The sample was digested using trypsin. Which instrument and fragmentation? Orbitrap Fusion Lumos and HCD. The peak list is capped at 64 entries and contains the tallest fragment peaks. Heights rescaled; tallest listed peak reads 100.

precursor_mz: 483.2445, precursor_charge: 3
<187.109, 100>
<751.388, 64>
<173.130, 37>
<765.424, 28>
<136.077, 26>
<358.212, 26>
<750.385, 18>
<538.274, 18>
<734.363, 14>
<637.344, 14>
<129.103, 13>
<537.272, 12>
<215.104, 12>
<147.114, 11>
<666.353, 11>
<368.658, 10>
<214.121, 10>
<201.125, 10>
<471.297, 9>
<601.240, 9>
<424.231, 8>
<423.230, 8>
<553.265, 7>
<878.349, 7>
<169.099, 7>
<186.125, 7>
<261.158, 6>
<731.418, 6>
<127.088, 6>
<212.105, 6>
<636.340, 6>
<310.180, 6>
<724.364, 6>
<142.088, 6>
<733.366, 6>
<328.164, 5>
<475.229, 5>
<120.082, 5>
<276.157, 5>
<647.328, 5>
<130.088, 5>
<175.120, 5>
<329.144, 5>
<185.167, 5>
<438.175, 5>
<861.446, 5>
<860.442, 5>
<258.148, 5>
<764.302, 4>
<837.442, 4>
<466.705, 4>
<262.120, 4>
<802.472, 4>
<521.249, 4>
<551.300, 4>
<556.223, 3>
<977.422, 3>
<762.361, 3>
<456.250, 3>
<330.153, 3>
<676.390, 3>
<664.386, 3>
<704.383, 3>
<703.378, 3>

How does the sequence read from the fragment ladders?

The precursor at m/z 483.2445, charge 3+, has a neutral mass of 1446.712 Da.

y ions in order from the C-terminus, measured from water plus a proton (19.018):
y1 147.114: +128.096 = K
y2 261.158: +114.044 = N
y3 358.212: +97.054 = P
y4 471.297: +113.085 = L/I
Taking the last y ion from MH+ leaves 976.42 = a gap of unknown composition

b fragments, read from the N-terminus, starting with one proton (1.007):
b? 438.175: +437.168 = a gap of unknown composition
b? 601.240: +163.065 = Y
b? 764.302: +163.062 = Y
b? 878.349: +114.047 = N
b? 977.422: +99.073 = V

Reading, N- to C-terminus: <437.168>YYNVLPNK (unresolved stretches are given as masses). I and L are not distinguished.

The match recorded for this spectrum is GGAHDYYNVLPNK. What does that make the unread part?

437.168: GGAHD, 437.166 by calculation
The peptide's calculated mass is 1446.689 Da.

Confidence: 90%
What each peak is:
* 129.103 = y1-H2O
* 130.088 = y1-NH3
* 136.077 = imm(Y)
* 147.114 = y1
* 261.158 = y2
* 358.212 = y3
* 438.175 = b5
* 471.297 = y4
* 601.240 = b6
* 764.302 = b7
* 878.349 = b8
* 977.422 = b9